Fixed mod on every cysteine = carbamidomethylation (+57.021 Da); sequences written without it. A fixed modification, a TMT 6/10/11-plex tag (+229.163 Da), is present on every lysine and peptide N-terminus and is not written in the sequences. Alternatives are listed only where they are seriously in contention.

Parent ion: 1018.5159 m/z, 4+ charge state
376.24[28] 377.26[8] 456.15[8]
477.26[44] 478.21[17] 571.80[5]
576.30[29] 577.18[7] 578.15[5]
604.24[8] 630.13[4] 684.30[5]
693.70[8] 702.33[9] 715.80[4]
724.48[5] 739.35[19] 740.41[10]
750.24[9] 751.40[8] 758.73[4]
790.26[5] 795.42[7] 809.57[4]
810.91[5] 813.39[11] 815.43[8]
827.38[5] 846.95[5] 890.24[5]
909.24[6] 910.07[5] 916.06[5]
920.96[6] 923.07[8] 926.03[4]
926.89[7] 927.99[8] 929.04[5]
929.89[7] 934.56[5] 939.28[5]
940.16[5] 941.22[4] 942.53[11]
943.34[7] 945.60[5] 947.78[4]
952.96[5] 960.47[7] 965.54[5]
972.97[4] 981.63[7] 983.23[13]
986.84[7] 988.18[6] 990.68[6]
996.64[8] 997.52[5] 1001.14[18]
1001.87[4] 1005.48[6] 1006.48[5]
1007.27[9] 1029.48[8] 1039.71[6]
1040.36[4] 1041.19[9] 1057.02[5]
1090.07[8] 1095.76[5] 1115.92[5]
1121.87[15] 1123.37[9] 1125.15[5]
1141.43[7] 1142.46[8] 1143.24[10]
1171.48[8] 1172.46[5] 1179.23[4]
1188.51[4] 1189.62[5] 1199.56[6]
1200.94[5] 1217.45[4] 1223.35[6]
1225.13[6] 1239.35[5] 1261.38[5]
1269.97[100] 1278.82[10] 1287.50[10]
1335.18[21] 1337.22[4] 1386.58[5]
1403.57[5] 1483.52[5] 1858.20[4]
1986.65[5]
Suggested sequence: IIDLEEAEDEIEDIQQEITVLSQCDSSYVTK
Match confidence: very likely
Next best: -
Mods: only the fixed ones
Molecular formula: C169[13C]8H286N38[15N]2O66S
Error: +4.0 ppm
Backbone bonds with an ion: 13 of 30
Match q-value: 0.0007
Species: Homo sapiens
Peak labels: 376.24 = y1, 477.26 = y2, 576.30 = y3, 739.35 = y4, 1188.51 = y8, 1403.57 = y10, 702.33 = y10++, 456.15 = b2, 684.30 = b4, 813.39 = b5, 942.53 = b6, 1142.46 = b8, 1057.02 = b16++, 1121.87 = b17++, 1171.48 = y8-NH3, 795.42 = b5-H2O, 377.26 = y1 isotope, 478.21 = y2 isotope, 577.18 = y3 isotope, 740.41 = y4 isotope, 943.34 = b6 isotope, 1172.46 = y8-NH3 isotope

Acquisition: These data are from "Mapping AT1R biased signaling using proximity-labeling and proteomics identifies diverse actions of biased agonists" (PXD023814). Source organism: Homo sapiens. Sample conditions: material: cells (streptavidin-enriched proximity-labeled proteins); genotype: doxycycline-inducible AT1R-APEX overexpression; extract: biotin-streptavidin enrichment; method: TMT multiplexed labeling, Orbitrap. The peptides result from digestion with trypsin. The peptide ions were fragmented by CID. Expect fragment mass errors of up to 0.5 m/z.